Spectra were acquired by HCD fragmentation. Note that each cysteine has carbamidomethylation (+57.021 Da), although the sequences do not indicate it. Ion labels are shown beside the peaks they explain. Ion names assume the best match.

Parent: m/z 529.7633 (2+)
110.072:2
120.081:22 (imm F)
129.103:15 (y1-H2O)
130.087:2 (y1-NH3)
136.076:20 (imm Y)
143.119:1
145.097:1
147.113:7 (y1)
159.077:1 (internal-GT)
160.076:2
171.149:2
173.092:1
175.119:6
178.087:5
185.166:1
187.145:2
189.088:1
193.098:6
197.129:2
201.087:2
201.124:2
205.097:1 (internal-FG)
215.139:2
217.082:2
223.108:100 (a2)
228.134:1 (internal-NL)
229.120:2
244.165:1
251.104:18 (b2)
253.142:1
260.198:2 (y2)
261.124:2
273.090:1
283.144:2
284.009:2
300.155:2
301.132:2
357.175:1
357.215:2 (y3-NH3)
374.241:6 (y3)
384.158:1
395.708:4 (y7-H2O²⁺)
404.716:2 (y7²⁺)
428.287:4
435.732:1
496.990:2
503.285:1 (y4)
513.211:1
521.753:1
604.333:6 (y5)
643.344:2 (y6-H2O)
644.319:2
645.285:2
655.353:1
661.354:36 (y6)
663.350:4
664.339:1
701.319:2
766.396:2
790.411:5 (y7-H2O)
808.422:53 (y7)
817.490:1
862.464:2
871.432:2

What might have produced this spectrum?
SYFGTENLK (prob. 0.99)

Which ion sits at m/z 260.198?
m/z 260.198 corresponds to y2, i.e. the last 2 residues (LK), charge 1+.

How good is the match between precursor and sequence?
Theory gives m/z 529.7613; the error is then +3.8 ppm.

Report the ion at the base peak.
m/z 223.108 is assigned as a2, that is, the first 2 residues (SY), charge 1+, minus CO.

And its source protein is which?
Nuclear RNA export factor 1 (NXF1, Q9UBU9), residues 376 to 384.